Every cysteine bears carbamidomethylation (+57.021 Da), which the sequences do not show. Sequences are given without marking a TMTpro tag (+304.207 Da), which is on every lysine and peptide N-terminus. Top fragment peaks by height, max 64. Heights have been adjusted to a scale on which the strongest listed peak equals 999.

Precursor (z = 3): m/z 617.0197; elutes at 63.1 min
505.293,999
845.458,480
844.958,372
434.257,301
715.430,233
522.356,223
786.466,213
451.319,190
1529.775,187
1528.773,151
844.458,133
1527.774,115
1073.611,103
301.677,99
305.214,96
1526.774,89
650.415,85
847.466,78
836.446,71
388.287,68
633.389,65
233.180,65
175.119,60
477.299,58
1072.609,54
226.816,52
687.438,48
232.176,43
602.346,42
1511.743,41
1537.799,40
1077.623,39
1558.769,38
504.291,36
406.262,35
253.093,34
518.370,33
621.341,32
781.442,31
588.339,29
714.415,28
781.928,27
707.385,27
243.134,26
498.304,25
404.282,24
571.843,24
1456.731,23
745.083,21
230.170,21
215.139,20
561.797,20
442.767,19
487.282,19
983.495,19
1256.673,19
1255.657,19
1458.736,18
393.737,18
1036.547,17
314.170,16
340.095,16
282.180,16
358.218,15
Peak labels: {"y(1)": 175.119, "y(6)": 707.385, "y(8)": 983.495, "b(1)": 434.257, "b(3)²⁺": 498.304, "b(4)²⁺": 571.843, "y(7)-H2O": 836.446, "a(1)": 406.262, "tag ion": 305.214}
Interpretation: EKEFTFNGIR - 90%
Modified residues: only the fixed ones
Theoretical neutral mass: 1848.0391 Da
Intensity explained: 12%
Backbone bonds with an ion: 5 of 9
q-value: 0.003
Residues whose order the peaks leave open: T5-I9

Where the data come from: The digesting enzyme was trypsin. The instrument in this experiment was Orbitrap Fusion Lumos.